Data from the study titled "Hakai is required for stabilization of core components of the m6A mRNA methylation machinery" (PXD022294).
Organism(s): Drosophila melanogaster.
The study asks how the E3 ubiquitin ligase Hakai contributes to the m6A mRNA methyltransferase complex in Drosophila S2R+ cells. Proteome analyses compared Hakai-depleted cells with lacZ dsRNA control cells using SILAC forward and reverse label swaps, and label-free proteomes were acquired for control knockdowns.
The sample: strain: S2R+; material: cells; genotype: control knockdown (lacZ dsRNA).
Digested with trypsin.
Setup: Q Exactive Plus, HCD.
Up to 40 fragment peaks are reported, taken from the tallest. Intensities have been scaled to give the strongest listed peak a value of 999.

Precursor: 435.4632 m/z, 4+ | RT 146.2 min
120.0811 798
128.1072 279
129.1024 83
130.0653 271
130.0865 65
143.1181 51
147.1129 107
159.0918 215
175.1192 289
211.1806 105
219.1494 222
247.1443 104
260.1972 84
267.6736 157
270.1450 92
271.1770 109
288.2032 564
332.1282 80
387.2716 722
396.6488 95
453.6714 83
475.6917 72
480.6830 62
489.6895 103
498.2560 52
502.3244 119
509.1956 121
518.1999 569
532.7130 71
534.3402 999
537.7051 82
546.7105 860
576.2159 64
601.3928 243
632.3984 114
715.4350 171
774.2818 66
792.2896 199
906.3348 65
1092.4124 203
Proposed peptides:
1. HGEHDSEWGGIFVIR: 0.99
PTMs: none; Formula: C78H111N23O23; Calculated monoisotopic mass: 1737.8223 Da; Precursor mass error: +0.8 ppm; Intensity explained: 76%; Cleavages seen: 10 of 14; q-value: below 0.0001; Species: Drosophila melanogaster; Measured neutral mass: 1737.824 Da; Residues the ladder does not order: H1-D5
Annotated peaks: immonium F 120.0811, immonium W 159.0918, y(1)+ 175.1192, internal FV-CO 219.1494, internal FV 247.1443, y(4)++ 267.6736, y(2)-NH3+ 271.1770, y(2)+ 288.2032, b(6)++ 332.1282, y(3)+ 387.2716, b(7)++ 396.6488, b(8)-H2O++ 480.6830, b(8)++ 489.6895, b(9)-H2O++ 509.1956, b(9)++ 518.1999, y(4)+ 534.3402, b(10)-H2O++ 537.7051, b(10)++ 546.7105, b(5)+ 576.2159, b(7)-H2O+ 774.2818, b(7)+ 792.2896, b(10)+ 1092.4124